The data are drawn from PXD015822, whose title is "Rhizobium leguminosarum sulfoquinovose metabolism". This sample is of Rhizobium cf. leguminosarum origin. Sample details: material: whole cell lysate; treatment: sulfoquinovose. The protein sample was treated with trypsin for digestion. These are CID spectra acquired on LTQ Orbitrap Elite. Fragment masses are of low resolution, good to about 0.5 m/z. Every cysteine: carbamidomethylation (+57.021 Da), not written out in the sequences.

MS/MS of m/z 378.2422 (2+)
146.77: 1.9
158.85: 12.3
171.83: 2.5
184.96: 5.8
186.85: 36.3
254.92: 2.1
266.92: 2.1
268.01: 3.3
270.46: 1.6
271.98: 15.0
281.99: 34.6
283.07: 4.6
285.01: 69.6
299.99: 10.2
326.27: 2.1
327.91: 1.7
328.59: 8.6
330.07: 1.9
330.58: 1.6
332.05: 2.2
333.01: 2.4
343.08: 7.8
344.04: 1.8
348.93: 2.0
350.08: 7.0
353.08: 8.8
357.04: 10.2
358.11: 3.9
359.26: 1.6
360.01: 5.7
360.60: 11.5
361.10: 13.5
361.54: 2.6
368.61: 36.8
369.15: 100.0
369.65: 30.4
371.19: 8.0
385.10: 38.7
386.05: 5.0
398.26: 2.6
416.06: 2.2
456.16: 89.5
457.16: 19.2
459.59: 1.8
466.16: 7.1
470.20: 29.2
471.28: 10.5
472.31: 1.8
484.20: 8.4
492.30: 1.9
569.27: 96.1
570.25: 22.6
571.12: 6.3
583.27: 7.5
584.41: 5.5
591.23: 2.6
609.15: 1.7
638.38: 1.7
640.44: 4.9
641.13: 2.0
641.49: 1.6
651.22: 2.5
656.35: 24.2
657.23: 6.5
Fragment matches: 385.10 y3 | 456.16 y4 | 569.27 y5 | 285.01 y5(2+) | 656.35 y6 | 328.59 y6(2+) | 186.85 b2 | 299.99 b3 | 371.19 b4 | 484.20 b5 | 281.99 b3-H2O | 353.08 b4-H2O | 466.16 b5-H2O | 158.85 a2 | 271.98 y2 or a3 | 369.15 precursor-H2O(2+) | 386.05 y3+i | 457.16 y4+i | 570.25 y5+i | 657.23 y6+i
Assignment: VSIALPR (prob. 80%); else VSIAIPR (prob. 15%)
Observed mass: 754.470 Da